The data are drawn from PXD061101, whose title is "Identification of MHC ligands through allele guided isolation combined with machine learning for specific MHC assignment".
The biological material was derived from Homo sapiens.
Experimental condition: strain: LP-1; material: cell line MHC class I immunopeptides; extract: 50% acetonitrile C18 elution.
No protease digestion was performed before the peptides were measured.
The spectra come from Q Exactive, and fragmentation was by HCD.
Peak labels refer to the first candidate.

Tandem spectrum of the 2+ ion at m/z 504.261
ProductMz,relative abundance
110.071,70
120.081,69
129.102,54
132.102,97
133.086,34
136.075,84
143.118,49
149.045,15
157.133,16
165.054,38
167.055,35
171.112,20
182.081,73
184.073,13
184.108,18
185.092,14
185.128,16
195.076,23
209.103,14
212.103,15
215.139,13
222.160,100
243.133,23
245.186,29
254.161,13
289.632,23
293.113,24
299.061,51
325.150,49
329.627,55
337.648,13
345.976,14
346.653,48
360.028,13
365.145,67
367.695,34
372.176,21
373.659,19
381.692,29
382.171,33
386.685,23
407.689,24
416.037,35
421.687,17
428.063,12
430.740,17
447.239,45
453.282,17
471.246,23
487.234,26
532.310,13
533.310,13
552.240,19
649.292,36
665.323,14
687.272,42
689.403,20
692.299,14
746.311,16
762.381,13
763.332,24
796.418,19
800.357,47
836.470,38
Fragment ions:
- imm H, 110.071
- y_1, 132.102
- a_2, 184.108
- b_2-NH3, 195.076
- b_2, 212.103
- y_2, 245.186
- b_6-H2O(2+), 337.648
- b_6(2+), 346.653
- b_7-NH3(2+), 373.659
- b_7(2+), 382.171
- y_8(2+), 447.239
- y_4, 453.282
- internal-PDEVHA, 649.292
- b_6, 692.299
- b_7-NH3, 746.311
- b_7, 763.332
- y_7, 796.418
Sequence: NPDEVHAIL (99%)
Modifications: none | Chemical formula: C44H70N12O15 | Cleavages seen: 6 of 8 | Species: Homo sapiens | Stretches of unproven order: D3-V5